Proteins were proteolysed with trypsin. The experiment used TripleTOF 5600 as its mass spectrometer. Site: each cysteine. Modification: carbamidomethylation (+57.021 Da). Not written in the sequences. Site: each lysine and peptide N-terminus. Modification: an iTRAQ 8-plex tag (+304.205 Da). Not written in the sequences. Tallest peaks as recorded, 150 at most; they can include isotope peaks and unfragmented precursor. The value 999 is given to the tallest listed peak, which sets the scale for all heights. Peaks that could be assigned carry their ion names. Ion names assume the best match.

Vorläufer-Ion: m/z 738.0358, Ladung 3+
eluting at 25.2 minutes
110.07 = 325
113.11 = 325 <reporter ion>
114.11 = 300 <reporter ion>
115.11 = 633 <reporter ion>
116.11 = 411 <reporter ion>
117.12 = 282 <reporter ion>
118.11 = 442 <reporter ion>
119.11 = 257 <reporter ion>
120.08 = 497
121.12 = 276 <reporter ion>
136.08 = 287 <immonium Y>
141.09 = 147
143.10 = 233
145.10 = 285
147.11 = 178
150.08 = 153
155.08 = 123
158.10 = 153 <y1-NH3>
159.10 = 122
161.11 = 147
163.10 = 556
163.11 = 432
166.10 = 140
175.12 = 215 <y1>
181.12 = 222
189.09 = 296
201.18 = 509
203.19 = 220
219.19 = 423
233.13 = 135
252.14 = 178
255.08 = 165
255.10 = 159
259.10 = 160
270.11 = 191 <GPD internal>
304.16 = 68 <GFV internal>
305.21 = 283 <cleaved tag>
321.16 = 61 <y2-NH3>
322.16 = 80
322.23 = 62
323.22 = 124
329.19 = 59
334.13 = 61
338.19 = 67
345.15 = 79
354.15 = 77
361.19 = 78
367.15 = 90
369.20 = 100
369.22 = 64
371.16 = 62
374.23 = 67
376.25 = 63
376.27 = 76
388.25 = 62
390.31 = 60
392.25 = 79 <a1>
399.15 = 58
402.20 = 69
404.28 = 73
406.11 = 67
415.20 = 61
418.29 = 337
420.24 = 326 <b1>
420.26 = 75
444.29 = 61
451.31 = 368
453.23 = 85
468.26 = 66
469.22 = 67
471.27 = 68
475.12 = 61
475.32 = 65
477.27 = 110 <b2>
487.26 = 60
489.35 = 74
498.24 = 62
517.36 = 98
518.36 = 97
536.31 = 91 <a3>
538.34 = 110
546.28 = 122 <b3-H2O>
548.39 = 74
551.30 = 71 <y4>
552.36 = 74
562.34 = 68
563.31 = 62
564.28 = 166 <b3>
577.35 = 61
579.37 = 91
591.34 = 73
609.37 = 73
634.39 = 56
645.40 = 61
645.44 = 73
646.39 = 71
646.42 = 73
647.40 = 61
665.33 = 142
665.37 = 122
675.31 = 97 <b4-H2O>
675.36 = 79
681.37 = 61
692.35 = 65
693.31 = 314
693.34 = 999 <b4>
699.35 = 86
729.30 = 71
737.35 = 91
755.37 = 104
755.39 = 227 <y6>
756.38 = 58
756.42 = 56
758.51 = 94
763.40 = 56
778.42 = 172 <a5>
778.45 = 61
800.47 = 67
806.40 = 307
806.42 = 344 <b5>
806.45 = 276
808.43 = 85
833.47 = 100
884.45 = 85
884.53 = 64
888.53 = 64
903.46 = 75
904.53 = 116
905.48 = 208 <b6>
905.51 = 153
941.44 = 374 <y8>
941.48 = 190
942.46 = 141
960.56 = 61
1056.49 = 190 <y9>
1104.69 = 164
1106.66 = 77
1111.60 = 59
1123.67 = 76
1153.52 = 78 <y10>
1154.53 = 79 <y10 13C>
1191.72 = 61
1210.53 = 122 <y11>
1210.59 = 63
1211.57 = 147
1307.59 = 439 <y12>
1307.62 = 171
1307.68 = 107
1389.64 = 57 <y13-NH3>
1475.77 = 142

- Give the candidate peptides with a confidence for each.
  DGSEIVPGPDGEGFVNYR
Reliability: 99%

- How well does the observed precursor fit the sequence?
  m/z (calc) = 738.0323; error = +4.7 ppm.

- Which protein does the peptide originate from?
  RING-type domain-containing protein (Ahy_A03g012309, A0A445DT17), residues 92 to 109.

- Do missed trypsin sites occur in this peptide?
  No.

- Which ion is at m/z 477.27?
  m/z 477.27 = b2; the first 2 residues (DG), charge 1+.